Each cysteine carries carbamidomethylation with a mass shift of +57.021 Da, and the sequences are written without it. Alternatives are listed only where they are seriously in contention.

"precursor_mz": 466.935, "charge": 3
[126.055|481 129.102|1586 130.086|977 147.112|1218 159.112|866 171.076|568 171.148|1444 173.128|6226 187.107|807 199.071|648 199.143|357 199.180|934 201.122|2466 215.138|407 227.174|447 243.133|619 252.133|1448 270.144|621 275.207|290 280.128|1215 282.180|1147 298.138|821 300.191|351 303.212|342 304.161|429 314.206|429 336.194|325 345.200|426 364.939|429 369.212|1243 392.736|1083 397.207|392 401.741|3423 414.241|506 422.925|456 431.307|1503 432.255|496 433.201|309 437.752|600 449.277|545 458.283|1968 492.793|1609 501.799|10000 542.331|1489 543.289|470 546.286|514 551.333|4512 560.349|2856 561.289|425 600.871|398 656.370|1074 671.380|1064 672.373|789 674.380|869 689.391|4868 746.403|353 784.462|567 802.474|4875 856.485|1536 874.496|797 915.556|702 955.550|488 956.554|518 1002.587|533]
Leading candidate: [Gln->pyro-Glu]-QSVVSLLEERKK
Assignment confidence: almost certain
Modifications: cyclisation to pyroglutamate on the N-terminus; Formula: C61H107N17O20; Monoisotopic mass: 1397.7878 Da; Share of listed intensity explained: 83%; From protein: Fibronectin type 3 and ankyrin repeat domains protein 1 (FANK1, Q8TC84); Position in protein: 324-335; Species: Homo sapiens; Measured neutral mass: 1397.783 Da
What each peak is:
129.102 → y1-H2O
130.086 → y1-NH3
147.112 → y1
159.112 → internal SV-CO
171.076 → a2
171.148 → internal VV-CO
173.128 → internal SL-CO
187.107 → internal SV
199.071 → b2
199.143 → internal VV
199.180 → internal LL-CO
201.122 → internal SL
215.138 → internal LE-CO
227.174 → internal LL
243.133 → internal LE
270.144 → a3
275.207 → y2
280.128 → b3-H2O
282.180 → internal VSL-H2O
298.138 → b3
300.191 → internal VSL
314.206 → internal SLL
336.194 → y5-H2O++
345.200 → y5++
369.212 → a4
392.736 → y6-H2O++
397.207 → b4
401.741 → y6++
414.241 → internal ERK
431.307 → y3
449.277 → y7-H2O++
458.283 → y7++
492.793 → y8-H2O++
501.799 → y8++
543.289 → internal EERK
551.333 → y9++
560.349 → y4
600.871 → y10++
671.380 → y5-H2O
689.391 → y5
784.462 → y6-H2O
802.474 → y6
915.556 → y7
1002.587 → y8

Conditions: The biological source of the sample is Homo sapiens. The proteins underwent trypsin digestion. Frag. method: HCD.